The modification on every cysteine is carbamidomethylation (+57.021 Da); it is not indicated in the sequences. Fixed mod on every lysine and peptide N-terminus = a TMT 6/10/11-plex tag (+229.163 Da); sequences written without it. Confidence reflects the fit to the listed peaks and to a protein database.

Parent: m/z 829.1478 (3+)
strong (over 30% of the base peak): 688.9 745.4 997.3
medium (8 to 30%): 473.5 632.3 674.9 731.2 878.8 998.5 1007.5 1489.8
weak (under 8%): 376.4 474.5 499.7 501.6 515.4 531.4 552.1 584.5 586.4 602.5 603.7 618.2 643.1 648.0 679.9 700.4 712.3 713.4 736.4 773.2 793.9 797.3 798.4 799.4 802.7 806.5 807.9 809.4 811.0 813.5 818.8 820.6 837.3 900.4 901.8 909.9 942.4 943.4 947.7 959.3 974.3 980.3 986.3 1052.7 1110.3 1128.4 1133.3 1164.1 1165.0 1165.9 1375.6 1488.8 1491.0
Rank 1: GLDKETCLIPAVQEPK
Match confidence: 99%
Mods: only the fixed ones | Formula: C102[13C]12H192N23[15N]3O32S | Error: -0.6 ppm | Cleavages seen: 10 of 15 | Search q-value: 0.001 | Species: Homo sapiens | Measured neutral mass: 2484.422 Da
Interpreted peaks: y_1 = 376.4, y_2 = 473.5, y_3 = 602.5, y_7 = 997.3, y_12^2 = 807.9, y_13^2 = 986.3, b_3 = 515.4, b_5^2 = 501.6, b_7^2 = 632.3, b_8^2 = 688.9, b_9 = 1488.8, b_9^2 = 745.4, b_12^2 = 878.8, b_13^2 = 942.4, b_14^2 = 1007.5, y_3-H2O = 584.5, y_4-NH3 = 713.4, y_2+i = 474.5, b_9+i = 1489.8

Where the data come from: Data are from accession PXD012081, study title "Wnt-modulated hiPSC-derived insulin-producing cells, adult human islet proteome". Biological source: Homo sapiens. Recorded for this sample: run type: fraction series; material: hiPSC-derived pancreatic endocrine cells and adult pancreatic islets (mixed in TMT pool); extract: basic pH reversed-phase peptide fraction. The protease here was trypsin. Setup: Orbitrap Fusion, CID. Expect fragment mass errors of up to 0.5 m/z.